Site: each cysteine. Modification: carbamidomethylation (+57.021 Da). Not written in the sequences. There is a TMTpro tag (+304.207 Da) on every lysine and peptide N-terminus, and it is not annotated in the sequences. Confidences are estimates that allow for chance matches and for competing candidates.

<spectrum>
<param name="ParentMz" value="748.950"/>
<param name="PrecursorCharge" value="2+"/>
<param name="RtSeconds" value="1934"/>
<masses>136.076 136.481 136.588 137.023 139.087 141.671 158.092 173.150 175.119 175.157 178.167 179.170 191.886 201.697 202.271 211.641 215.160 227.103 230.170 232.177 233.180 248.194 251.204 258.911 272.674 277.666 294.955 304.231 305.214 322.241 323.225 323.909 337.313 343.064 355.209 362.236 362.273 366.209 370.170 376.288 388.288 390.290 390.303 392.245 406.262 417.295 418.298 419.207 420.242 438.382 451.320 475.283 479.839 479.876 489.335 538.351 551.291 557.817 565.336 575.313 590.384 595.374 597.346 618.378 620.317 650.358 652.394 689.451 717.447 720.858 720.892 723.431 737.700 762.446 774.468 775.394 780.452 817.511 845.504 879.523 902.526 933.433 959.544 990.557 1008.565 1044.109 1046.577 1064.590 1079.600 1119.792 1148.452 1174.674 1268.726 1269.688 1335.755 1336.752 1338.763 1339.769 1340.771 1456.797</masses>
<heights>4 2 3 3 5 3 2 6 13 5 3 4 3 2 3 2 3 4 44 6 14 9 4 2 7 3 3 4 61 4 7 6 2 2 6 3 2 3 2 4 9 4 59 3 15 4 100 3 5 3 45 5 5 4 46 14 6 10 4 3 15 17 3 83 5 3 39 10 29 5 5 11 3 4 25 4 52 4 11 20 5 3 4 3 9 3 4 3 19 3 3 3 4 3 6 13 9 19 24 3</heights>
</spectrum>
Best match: IAEVGAGGSK
Match probability: 0.99
Lower-ranked matches: none found
Intensity explained: 62% | Bonds covered: 9 of 9 | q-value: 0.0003 | Observed mass: 1495.885 Da | Order not fixed by the main ion series: none
Marked peaks: 305.214 = intact tag, 390.303 = a1, 418.298 = b1, 451.320 = y1, 489.335 = b2, 538.351 = y2, 590.384 = a3, 595.374 = y3, 618.378 = b3, 652.394 = y4, 689.451 = a4, 717.447 = b4, 723.431 = y5, 762.446 = y6-H2O, 774.468 = b5, 780.452 = y6, 817.511 = a6, 845.504 = b6, 879.523 = y7, 902.526 = b7, 959.544 = b8, 990.557 = y8-H2O, 1008.565 = y8, 1046.577 = b9, 1079.600 = y9

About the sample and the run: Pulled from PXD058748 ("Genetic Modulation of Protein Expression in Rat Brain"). This sample is of Rattus norvegicus origin. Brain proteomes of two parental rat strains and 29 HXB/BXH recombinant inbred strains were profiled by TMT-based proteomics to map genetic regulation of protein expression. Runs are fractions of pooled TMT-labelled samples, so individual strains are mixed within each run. Sample conditions: material: whole brain. Protein digestion was performed with trypsin. Acquired on Orbitrap Fusion with HCD.